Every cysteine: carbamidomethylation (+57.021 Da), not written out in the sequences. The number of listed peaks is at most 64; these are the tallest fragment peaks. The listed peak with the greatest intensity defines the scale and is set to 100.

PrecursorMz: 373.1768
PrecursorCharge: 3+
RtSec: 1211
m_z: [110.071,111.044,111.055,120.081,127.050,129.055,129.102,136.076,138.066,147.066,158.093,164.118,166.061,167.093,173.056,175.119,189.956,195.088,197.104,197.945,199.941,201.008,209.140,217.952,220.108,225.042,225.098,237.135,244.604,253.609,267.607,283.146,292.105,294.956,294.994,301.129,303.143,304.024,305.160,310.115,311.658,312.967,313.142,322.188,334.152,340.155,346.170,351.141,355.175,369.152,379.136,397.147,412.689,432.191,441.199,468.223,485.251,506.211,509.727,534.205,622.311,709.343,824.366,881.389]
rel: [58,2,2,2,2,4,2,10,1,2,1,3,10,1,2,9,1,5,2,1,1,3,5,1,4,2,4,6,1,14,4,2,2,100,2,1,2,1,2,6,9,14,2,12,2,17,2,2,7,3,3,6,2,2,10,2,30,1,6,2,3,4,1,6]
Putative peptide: VHGDSHYFR
Probability correct: 0.99
Elemental formula: C50H68N16O14
Monoisotopic mass: 1116.5101 Da
Precursor mass error: -1.4 ppm
Matched intensity: 54%
Bonds covered: 8 of 8
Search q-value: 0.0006
Observed mass: 1116.509 Da
Interpreted peaks:
110.071  imm H
120.081  imm F
136.076  imm Y
158.093  y(1)-NH3
167.093  int. HG-CO
173.056  int. GD
175.119  y(1)
195.088  int. HG
197.104  int. SH-CO
209.140  a(2)
225.098  int. SH
237.135  b(2)
301.129  int. HY
303.143  y(4)-NH3 2+
305.160  y(2)-NH3
310.115  int. HGD
311.658  y(4) 2+
322.188  y(2)
340.155  y(8) 3+
346.170  y(5)-H2O 2+
355.175  y(5) 2+
397.147  int. HGDS
412.689  y(6) 2+
432.191  y(7)-H2O 2+
441.199  y(7) 2+
468.223  y(3)-NH3
485.251  y(3)
509.727  y(8) 2+
622.311  y(4)
709.343  y(5)
824.366  y(6)
881.389  y(7)

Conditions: The sample was digested using trypsin. The peptide ions were fragmented by HCD; the mass spectrometer was Orbitrap Fusion Lumos.